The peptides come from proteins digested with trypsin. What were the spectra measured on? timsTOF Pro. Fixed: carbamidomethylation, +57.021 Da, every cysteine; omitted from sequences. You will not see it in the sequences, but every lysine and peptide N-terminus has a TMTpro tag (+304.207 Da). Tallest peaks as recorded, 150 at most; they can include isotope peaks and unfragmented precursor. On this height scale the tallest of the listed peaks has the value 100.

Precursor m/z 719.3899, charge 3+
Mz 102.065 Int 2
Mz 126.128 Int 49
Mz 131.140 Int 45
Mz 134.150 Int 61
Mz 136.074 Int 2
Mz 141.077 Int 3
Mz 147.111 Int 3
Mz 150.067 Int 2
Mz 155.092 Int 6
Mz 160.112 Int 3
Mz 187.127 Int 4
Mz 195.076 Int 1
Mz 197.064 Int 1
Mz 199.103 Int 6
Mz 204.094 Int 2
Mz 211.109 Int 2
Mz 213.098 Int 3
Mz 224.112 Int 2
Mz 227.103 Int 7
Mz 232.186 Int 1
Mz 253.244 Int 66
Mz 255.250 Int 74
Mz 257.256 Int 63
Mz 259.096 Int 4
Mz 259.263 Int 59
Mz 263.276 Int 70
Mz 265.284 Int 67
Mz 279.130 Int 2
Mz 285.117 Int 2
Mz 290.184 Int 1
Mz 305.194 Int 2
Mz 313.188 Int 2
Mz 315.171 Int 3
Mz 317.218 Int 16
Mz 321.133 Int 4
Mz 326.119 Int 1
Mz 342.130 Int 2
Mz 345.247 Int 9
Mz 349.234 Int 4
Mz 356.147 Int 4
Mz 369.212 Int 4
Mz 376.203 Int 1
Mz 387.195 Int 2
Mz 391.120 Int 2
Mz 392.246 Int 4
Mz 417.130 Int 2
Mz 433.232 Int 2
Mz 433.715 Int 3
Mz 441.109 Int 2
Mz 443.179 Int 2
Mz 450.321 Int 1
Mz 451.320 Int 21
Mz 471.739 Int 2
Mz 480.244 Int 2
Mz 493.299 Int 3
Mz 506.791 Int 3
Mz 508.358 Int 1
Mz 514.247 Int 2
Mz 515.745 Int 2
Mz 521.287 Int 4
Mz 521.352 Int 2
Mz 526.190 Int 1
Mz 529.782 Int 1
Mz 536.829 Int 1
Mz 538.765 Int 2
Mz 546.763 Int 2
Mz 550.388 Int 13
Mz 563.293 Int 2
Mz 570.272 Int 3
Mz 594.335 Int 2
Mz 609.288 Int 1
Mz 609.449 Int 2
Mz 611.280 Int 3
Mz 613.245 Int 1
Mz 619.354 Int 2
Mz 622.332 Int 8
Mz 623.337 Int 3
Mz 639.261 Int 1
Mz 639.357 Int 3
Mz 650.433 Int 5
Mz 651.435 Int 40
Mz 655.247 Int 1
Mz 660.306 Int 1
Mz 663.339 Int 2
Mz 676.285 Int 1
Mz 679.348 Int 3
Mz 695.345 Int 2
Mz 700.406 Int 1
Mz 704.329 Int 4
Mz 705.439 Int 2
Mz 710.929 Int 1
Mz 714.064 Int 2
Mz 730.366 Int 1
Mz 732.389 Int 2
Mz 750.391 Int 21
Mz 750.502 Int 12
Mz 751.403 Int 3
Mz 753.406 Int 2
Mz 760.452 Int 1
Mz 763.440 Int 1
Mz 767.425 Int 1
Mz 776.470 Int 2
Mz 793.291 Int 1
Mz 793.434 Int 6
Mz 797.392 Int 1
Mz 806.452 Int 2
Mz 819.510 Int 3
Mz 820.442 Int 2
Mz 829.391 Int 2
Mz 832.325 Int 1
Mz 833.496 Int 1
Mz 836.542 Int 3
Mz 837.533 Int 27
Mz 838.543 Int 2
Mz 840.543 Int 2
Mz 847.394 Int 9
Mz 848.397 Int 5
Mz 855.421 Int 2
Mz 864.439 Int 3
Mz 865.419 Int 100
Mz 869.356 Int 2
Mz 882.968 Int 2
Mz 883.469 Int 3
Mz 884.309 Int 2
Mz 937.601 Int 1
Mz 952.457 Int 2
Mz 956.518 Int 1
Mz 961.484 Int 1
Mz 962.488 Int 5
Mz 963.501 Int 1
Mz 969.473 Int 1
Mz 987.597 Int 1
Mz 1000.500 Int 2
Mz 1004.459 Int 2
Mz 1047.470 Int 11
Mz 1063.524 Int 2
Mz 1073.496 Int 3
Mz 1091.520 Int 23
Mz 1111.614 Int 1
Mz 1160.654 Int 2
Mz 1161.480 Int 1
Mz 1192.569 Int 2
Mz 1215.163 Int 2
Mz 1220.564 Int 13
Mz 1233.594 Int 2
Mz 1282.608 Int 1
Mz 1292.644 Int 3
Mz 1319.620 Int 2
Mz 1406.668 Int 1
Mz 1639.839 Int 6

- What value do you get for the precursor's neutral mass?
  (m/z − 1.00728) × 3 = 2155.148 Da.

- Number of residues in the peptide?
  14 residues in total.

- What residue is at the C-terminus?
  It is lysine (K).

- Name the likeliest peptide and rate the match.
  SETQDPEEVSVTVK
Probability: 0.99

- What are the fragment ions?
  - 126.128: reporter ion
- 131.140: reporter ion
- 134.150: reporter ion
- 317.218: y3-H2O++
- 342.130: DPE internal
- 356.147: PEE internal
- 392.246: b1
- 451.320: y1
- 493.299: a2
- 521.287: b2
- 550.388: y2
- 594.335: a3
- 622.332: b3
- 623.337: b3 13C
- 651.435: y3
- 732.389: b4-H2O
- 750.391: b4
- 750.502: y4
- 837.533: y5
- 838.543: y5 13C
- 865.419: b5
- 882.968: y13++
- 883.469: y13++ 13C
- 1063.524: a7
- 1073.496: b7-H2O
- 1091.520: b7
- 1192.569: a8
- 1220.564: b8
- 1319.620: b9
- 1406.668: b10